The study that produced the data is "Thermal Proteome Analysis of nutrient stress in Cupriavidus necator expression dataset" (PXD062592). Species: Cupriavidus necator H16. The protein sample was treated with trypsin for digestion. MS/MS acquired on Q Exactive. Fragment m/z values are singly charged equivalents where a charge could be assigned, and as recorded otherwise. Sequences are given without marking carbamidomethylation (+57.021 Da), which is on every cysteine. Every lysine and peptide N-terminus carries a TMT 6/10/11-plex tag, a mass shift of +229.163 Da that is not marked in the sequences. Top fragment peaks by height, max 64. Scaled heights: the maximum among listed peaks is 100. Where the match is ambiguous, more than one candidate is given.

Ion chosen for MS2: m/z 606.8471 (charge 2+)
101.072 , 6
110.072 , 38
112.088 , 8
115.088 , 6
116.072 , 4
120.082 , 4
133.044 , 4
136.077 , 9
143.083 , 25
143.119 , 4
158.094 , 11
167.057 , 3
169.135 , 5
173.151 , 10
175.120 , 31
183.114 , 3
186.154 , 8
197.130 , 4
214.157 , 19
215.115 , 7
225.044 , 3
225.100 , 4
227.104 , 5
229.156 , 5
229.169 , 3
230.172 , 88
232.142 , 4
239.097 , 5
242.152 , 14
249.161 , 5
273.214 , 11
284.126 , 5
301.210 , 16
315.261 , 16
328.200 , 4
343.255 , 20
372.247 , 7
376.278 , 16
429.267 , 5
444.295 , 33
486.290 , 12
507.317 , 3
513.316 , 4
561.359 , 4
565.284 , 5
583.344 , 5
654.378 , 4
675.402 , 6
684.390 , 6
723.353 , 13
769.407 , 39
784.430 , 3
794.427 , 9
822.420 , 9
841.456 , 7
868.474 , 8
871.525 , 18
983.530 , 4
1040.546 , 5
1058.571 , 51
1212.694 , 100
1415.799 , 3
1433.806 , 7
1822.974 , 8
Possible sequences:
* AAGGPADVLGR	0.99
Modifications: only the fixed ones | Elemental formula: C49[13C]4H90N15[15N]O16 | Calculated monoisotopic mass: 1211.6825 Da | Mass error: -2.4 ppm | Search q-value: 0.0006 | Stretches of unproven order: none
Explained peaks:
m/z 112.088: imm(R-NH3)
m/z 158.094: y1-NH3
m/z 175.120: y1
m/z 215.115: y2-NH3
m/z 230.172: whole tag
m/z 232.142: y2
m/z 273.214: a1
m/z 284.126: internal-PAD
m/z 301.210: b1
m/z 328.200: y3-NH3
m/z 372.247: b2
m/z 429.267: b3
m/z 444.295: y4
m/z 486.290: b4
m/z 583.344: b5
m/z 654.378: b6
m/z 769.407: b7
m/z 784.430: y8
m/z 841.456: y9
m/z 868.474: b8
m/z 1212.694: p